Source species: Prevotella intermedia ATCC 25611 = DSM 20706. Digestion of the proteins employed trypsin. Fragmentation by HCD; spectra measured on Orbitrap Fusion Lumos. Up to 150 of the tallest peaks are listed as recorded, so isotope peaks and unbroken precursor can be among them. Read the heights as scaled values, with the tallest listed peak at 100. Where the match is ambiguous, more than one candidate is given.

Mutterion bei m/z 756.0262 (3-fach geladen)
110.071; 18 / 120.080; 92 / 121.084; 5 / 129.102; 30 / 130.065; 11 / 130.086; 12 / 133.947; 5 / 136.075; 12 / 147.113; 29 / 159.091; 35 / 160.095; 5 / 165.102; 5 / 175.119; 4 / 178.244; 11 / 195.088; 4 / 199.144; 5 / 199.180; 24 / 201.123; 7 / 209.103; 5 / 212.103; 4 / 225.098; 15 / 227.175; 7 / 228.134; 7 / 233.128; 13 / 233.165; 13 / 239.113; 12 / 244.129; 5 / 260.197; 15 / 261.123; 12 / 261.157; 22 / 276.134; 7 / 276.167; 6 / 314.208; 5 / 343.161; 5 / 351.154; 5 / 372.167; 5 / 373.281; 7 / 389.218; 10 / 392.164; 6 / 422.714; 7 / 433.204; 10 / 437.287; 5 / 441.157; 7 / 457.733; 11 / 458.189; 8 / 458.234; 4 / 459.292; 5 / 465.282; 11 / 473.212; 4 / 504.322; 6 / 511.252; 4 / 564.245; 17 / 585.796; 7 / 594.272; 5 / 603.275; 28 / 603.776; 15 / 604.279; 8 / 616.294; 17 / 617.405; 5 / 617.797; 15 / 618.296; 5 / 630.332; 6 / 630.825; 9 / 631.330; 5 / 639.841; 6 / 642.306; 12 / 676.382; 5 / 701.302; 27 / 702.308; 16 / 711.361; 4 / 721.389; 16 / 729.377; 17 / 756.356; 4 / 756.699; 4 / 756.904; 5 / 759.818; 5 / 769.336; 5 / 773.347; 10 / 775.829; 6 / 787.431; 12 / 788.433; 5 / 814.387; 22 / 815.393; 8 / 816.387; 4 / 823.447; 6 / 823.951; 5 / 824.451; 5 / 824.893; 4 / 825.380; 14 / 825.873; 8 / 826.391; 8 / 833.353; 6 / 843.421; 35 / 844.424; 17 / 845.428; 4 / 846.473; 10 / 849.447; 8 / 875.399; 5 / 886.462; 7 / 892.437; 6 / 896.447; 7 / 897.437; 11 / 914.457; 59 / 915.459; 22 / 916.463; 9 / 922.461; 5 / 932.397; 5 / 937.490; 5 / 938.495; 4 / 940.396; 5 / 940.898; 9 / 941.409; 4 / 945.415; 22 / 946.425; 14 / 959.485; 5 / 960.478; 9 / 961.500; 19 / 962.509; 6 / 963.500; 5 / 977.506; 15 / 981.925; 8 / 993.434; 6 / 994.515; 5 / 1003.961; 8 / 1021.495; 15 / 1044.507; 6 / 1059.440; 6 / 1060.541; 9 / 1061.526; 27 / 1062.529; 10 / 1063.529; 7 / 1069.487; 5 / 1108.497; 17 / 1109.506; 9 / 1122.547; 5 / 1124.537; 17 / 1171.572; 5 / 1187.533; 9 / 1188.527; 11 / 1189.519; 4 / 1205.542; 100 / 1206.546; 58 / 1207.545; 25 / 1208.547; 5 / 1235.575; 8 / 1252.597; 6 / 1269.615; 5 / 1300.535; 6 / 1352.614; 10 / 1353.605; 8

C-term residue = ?
K = lysine.

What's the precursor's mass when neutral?
In daltons, 2265.057, from (m/z − 1.00728) × 3.

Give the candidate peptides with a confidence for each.
KSDLGDLNAFPYMLHMGDNK
Confidence: 0.99

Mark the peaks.
- Imm-H, 110.071
- Imm-F, 120.080
- Imm-F iso1, 121.084
- y1-H2O, 129.102
- y1-NH3, 130.086
- Imm-Y, 136.075
- y1, 147.113
- internal LN, 228.134
- internal PY-CO, 233.128
- y2-NH3, 244.129
- internal PY, 261.123
- y2, 261.157
- internal DLN, 343.161
- y6^2, 351.154
- internal PYM, 392.164
- y4, 433.204
- internal HMGD, 441.157
- b9^2, 457.733
- b9^2 iso1, 458.234
- y5, 564.245
- y10-H2O^2, 594.272
- y10^2, 603.275
- y10^2 iso1, 603.776
- y10^2 iso2, 604.279
- b6, 616.294
- internal PYMLH, 642.306
- y6, 701.302
- y6 iso1, 702.308
- b7-H2O, 711.361
- b7, 729.377
- internal PYMLHM, 773.347
- y7, 814.387
- y7 iso1, 815.393
- b8, 843.421
- b8 iso1, 844.424
- b8 iso2, 845.428
- a9, 886.462
- b9-H2O, 896.447
- b9-NH3, 897.437
- b9, 914.457
- b9 iso1, 915.459
- b9 iso2, 916.463
- b10-NH3, 1044.507
- b10, 1061.526
- b10 iso1, 1062.529
- b10 iso2, 1063.529
- y19^2, 1069.487
- y9, 1108.497
- y9 iso1, 1109.506
- y10-H2O, 1187.533
- y10-NH3, 1188.527
- y10, 1205.542
- y10 iso1, 1206.546
- y10 iso2, 1207.545
- y10 iso3, 1208.547
- y11, 1352.614
Likely co-fragmented peptide: LFQM[Oxidation]QQFDQALK, 2+, precursor 756.88. Ions: y2 260.197, b3 389.218, y4 459.292, y6 721.389, y7 849.447, y8 977.506, y9 1124.537, y10 1252.597